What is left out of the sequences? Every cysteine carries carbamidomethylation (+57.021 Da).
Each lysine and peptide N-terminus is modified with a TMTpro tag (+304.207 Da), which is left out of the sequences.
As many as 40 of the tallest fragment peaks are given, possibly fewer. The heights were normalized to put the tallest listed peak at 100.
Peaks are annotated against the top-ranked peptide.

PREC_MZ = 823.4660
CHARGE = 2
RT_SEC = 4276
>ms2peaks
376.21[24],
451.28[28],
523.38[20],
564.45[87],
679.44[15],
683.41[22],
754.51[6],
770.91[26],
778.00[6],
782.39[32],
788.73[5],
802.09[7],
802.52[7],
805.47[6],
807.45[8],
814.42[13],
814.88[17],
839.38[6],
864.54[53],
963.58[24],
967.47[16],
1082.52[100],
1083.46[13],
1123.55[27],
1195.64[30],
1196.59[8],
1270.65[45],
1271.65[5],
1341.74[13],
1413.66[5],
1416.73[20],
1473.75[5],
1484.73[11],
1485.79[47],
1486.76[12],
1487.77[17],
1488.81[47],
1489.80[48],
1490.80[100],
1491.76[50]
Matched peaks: {"y1 +K": 451.28, "y2 +L": 564.45, "y3 +D": 679.44, "y4 +Q": 807.45, "y5 +G": 864.54, "y6 +V": 963.58, "y7 +C": 1123.55, "y8 +F": 1270.65, "b1 +A": 376.21, "b2 +F": 523.38, "b3 +C": 683.41, "b4 +V": 782.39, "b5 +G": 839.38, "b6 +Q": 967.47, "b7 +D": 1082.52, "b8 +L": 1195.64, "a4": 754.51, "precursor-18^2+": 814.42, "b7 isotope": 1083.46, "b8 isotope": 1196.59, "y8 isotope": 1271.65}
Candidates:
1. AFCVGQDLK	almost certain
Formula: C61[13C]14H122N14[15N]4O20S
Calculated mass: 1644.9155 Da
Error: +1.2 ppm
Bonds covered: 8 of 8
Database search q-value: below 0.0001
Order taken from the database: none

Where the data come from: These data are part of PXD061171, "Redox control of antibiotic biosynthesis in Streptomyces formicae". Sample species: Streptomyces formicae. Experimental condition: material: whole-cell biomass; medium: SFM agar; time: 5 days growth. The protease here was trypsin. MS2 spectra: CID, acquired on Orbitrap Eclipse. Fragment tolerance: 0.5 m/z.